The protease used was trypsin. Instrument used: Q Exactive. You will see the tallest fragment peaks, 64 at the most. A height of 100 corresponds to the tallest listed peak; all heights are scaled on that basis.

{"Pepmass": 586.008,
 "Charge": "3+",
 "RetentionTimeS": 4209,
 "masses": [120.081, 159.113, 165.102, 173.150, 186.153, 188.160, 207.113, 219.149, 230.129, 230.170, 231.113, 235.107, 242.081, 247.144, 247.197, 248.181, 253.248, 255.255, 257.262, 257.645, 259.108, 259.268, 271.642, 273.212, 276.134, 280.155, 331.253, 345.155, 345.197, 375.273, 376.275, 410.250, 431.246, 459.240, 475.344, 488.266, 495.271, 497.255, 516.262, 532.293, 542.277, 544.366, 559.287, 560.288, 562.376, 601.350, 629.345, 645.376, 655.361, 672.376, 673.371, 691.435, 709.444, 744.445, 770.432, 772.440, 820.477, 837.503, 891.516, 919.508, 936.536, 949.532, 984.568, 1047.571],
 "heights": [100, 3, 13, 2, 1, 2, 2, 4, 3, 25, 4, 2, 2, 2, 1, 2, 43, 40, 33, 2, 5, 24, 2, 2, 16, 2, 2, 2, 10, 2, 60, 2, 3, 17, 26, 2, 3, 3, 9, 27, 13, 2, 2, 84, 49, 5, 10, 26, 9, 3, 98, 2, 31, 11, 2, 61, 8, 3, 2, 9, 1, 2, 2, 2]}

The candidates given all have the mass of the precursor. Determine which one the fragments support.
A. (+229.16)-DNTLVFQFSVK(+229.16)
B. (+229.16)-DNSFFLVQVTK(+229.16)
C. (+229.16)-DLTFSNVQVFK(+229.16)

A
Tally of matched b and y ions: 13 for A, 3 for B and 2 for C.

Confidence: firm
Annotation: imm F = 120.081 | int FS-CO = 207.113 | int VF-CO = 219.149 | whole tag = 230.170 | int FS = 235.107 | int VF = 247.144 | int FQ = 276.134 | b(1)+ = 345.197 | y(1)+ = 376.275 | y(5)-H2O++ = 410.250 | a(2)+ = 431.246 | b(2)+ = 459.240 | y(2)+ = 475.344 | a(3)+ = 532.293 | b(3)-H2O+ = 542.277 | y(3)-H2O+ = 544.366 | b(3)+ = 560.288 | y(3)+ = 562.376 | a(4)+ = 645.376 | b(4)-H2O+ = 655.361 | b(4)+ = 673.371 | y(4)-H2O+ = 691.435 | y(4)+ = 709.444 | a(5)+ = 744.445 | b(5)+ = 772.440 | y(5)-NH3+ = 820.477 | y(5)+ = 837.503 | a(6)+ = 891.516 | b(6)+ = 919.508 | y(6)+ = 984.568 | b(7)+ = 1047.571